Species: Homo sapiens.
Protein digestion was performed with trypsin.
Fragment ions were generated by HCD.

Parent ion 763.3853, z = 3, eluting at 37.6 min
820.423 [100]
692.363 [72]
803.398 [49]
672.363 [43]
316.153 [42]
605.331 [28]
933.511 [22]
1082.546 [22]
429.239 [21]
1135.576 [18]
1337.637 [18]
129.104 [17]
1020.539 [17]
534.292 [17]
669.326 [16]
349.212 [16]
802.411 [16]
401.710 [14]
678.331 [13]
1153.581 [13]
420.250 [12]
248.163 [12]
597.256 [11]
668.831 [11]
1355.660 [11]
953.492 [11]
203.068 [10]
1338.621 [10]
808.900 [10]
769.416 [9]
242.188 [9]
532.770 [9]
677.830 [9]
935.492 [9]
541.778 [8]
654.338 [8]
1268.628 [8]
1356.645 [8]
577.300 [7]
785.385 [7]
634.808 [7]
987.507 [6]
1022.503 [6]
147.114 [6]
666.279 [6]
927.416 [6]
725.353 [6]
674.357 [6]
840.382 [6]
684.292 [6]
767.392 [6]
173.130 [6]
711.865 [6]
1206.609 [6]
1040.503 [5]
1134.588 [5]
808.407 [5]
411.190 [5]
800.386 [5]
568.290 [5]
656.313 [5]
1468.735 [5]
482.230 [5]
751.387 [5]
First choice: SDILKDPPSEAN[Deamidated]SIQSANATTK
Match confidence: confident
PTMs: deamidation on N12
Mass error: +7.0 ppm
Explained intensity: 82%
Bond coverage: 17 of 21
Protein's organism: Homo sapiens
Neutral mass: 2287.134 Da
Order taken from the database: S1-D2, K5-D6, P8-E10
Peaks accounted for:
- 129.104: y1-H2O
- 147.114: y1
- 203.068: b2
- 242.188: int LK
- 248.163: y2
- 316.153: b3
- 349.212: y3
- 401.710: y8-H2O²⁺
- 411.190: int PPSE
- 420.250: y4
- 429.239: b4
- 482.230: int PPSEA
- 532.770: b10-H2O²⁺
- 534.292: y5
- 541.778: b10²⁺
- 568.290: y11²⁺
- 577.300: b11²⁺
- 597.256: int PPSEAN[Deamidated]
- 605.331: y6
- 634.808: b12²⁺
- 669.326: b13-H2O²⁺
- 672.363: b6
- 674.357: y7-H2O
- 678.331: b13²⁺
- 692.363: y7
- 769.416: b7
- 800.386: y16-NH3²⁺
- 802.411: y8-H2O
- 803.398: y8-NH3
- 808.900: y16²⁺
- 820.423: y8
- 933.511: y9
- 935.492: b9-H2O
- 1020.539: y10
- 1082.546: b10
- 1135.576: y11
- 1153.581: b11
- 1206.609: y12
- 1337.637: b13-H2O
- 1338.621: b13-NH3
- 1468.735: b14